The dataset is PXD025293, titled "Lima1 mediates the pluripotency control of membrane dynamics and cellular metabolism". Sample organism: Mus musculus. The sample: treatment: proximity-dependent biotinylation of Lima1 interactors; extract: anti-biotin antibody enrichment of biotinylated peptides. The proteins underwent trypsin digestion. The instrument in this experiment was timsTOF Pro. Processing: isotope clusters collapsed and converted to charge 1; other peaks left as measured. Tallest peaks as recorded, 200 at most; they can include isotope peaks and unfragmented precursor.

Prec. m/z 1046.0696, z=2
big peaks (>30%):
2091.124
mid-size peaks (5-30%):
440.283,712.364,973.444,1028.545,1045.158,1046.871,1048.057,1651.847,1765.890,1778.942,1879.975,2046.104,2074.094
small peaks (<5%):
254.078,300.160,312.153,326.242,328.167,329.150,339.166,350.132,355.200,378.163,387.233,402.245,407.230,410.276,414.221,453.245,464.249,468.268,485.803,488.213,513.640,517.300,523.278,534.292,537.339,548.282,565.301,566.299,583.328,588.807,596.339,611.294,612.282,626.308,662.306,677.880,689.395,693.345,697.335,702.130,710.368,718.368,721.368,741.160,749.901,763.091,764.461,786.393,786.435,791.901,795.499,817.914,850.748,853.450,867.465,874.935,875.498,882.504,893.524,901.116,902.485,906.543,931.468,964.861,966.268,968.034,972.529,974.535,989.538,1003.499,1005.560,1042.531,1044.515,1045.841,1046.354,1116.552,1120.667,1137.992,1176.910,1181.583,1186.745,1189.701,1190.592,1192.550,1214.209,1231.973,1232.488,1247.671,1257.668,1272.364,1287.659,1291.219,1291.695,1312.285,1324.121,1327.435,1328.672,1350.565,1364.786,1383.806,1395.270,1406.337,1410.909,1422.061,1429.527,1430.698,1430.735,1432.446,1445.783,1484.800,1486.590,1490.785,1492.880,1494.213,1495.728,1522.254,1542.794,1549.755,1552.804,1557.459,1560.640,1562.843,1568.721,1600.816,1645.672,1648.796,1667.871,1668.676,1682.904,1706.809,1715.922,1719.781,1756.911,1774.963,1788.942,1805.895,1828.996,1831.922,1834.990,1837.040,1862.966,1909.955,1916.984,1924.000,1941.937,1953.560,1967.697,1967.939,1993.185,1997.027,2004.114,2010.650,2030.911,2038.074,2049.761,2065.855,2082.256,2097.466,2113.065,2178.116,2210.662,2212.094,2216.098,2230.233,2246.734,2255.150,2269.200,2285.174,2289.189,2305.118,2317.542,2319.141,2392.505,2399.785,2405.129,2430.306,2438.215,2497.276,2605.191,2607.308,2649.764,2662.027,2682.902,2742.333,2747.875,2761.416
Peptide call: LVINPLNQLLNM(ox)FTGPYK
ID confidence: 99%
Molecular formula: C97H155N23O26S
Monoisotopic mass: 2090.1234 Da
Precursor mass error: +0.6 ppm
Explained intensity: 34%
Backbone bonds with an ion: 11 of 17
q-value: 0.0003
From protein: Dynamin-binding protein (Dnmbp, Q6TXD4)
Taxon: Mus musculus
Observed mass: 2090.125 Da
Order not shown by the fragments: V2-I3, Q8-L10, N11-M12, P16-K18
Annotated peaks: 326.242: b3+, 407.230: y3+, 440.283: b4+, 453.245: internal PLNQ, 464.249: y4+, 537.339: b5+, 548.282: y5-NH3+, 565.301: y5+, 712.364: y6+, 721.368: y12++, 764.461: b7+, 817.914: y14-NH3++, 874.935: y15-NH3++, 875.498: b8-NH3+, 931.468: y16-NH3++, 973.444: y8+, 989.538: y17++, 1181.583: y10-H2O+, 1651.847: y14+, 1667.871: b15-NH3+, 1765.890: y15+, 2091.124: precursor+